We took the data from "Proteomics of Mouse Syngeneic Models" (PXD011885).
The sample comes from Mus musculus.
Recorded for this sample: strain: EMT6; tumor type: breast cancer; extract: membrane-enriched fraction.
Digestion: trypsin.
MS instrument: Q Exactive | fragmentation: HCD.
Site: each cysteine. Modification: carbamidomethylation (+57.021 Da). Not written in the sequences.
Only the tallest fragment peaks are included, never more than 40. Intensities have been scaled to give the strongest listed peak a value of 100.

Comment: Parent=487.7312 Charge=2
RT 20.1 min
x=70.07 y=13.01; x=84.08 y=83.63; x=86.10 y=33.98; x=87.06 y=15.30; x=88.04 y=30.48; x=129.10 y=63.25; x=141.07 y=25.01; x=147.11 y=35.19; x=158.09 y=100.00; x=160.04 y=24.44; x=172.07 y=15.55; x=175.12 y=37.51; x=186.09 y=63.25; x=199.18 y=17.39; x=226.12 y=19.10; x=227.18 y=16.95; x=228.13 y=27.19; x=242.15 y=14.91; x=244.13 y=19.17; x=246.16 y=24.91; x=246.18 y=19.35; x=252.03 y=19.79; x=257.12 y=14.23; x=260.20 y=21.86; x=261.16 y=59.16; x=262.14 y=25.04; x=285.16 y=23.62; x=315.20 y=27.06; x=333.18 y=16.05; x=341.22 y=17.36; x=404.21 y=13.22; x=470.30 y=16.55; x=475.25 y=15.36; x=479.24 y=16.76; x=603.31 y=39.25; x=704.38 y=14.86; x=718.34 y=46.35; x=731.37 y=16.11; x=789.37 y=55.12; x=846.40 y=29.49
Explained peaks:
y1 +K: 147.11
y3 +GE: 333.18
y4 +A: 404.21
y5 +A: 475.25
y7 +GA: 603.31
y8 +D: 718.34
y9 +A: 789.37
b2 +NA: 186.09
b3 +A: 257.12
y1-H2O: 129.10
a1: 87.06
a2: 158.09
immonium K-NH3: 84.08
immonium D: 88.04
Possible identities:
  NAADGAAAGEK: 99%
Modified residues: none | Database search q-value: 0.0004 | Protein's organism: Mus musculus | Cleavage: one end was not made by the enzyme | Stretches of unproven order: N1-A2, G5-A6, G9-E10